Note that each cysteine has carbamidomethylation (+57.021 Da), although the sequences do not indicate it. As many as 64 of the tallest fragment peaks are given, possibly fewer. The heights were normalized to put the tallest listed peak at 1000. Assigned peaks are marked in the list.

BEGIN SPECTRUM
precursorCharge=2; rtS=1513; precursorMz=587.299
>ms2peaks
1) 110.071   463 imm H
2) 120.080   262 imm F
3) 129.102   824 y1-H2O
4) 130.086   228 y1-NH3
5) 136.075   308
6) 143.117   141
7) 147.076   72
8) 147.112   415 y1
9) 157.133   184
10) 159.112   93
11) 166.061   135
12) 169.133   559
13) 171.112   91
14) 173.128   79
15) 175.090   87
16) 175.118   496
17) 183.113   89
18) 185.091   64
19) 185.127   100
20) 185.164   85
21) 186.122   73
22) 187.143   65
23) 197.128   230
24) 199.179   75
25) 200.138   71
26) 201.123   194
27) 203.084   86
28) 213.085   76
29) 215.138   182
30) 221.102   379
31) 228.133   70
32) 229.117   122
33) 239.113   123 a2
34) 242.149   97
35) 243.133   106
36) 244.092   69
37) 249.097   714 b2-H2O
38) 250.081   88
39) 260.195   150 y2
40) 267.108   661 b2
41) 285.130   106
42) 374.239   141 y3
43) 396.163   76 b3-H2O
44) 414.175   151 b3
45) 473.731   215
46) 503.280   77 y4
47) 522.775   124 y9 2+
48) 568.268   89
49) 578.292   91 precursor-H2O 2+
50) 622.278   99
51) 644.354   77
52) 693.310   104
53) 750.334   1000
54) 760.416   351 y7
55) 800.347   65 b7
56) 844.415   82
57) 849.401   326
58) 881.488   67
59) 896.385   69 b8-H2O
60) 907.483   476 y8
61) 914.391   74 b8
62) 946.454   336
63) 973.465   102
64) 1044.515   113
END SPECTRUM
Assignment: EHFGSLENLK (99%)
Mods: none
Matched intensity: 43%
Backbone bonds with an ion: 7 of 9
Measured neutral mass: 1172.583 Da
Stretches of unproven order: G4-L6
Looks chimeric with: IDPVGACVGMR [z=2] - 175.118 y1, 229.117 b2, 622.278 y5, 693.310 y6, 750.334 y7, 849.401 y8, 946.454 y9

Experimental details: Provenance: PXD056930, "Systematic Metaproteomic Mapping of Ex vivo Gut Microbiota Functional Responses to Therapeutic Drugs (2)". Sample details: organism: human gut metagenome; material: feces (ex vivo cultured gut microbiota). Enzyme used for proteolysis: trypsin. Fragmentation was carried out by HCD, with Orbitrap Exploris 480 as the instrument.